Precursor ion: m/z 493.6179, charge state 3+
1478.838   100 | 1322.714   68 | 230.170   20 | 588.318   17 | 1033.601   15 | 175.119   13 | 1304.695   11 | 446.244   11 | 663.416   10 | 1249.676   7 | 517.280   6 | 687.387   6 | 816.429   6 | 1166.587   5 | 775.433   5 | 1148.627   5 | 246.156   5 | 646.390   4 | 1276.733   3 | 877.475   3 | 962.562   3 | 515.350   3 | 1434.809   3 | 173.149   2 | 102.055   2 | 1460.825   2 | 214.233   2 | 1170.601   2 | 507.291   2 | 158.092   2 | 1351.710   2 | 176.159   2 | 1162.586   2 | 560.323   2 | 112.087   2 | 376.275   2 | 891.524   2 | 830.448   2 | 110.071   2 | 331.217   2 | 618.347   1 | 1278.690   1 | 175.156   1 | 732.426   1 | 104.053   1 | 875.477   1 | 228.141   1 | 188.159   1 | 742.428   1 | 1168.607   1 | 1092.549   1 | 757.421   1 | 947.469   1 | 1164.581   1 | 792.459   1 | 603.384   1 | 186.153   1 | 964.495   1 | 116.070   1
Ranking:
#1 [TMT6plex]-TDAAVEMK[TMT6plex]R [0.99]
Mods: a TMT 6/10/11-plex tag on the N-terminus and a TMT 6/10/11-plex tag on K8 | Chemical formula: C57[13C]8H113N15[15N]2O19S | Monoisotopic mass: 1477.8328 Da | Cleavages seen: 8 of 8 | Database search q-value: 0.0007 | Protein match: Drebrin (DBN1, Q16643) | Measured neutral mass: 1477.832 Da | Stretches of unproven order: none
Identified fragments: 175.119 [y(1)], 663.416 [y(3)], 792.459 [y(4)], 891.524 [y(5)], 962.562 [y(6)], 1033.601 [y(7)], 1148.627 [y(8)], 331.217 [b(1)], 446.244 [b(2)], 517.280 [b(3)], 588.318 [b(4)], 687.387 [b(5)], 816.429 [b(6)], 947.469 [b(7)], 158.092 [y(1)-17], 515.350 [y(2)-17], 646.390 [y(3)-17], 775.433 [y(4)-17], 560.323 [a(4)], 1478.838 [precursor], 618.347 [EMK[TMT6plex] internal], 102.055 [immonium E], 104.053 [immonium M], 112.087 [immonium R-17], 230.170 [intact tag]

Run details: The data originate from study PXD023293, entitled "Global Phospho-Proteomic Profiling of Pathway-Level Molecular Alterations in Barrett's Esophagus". The analysed material came from Homo sapiens. Sample conditions: material: esophageal biopsy; multiplexed: Barrett's esophagus, paired adjacent normal and non-Barrett's control biopsies. The digesting enzyme was trypsin. The peptides were measured on Q Exactive HF-X. The peak lists were processed by MaxQuant, which moves fragments of known charge to their 1+ m/z.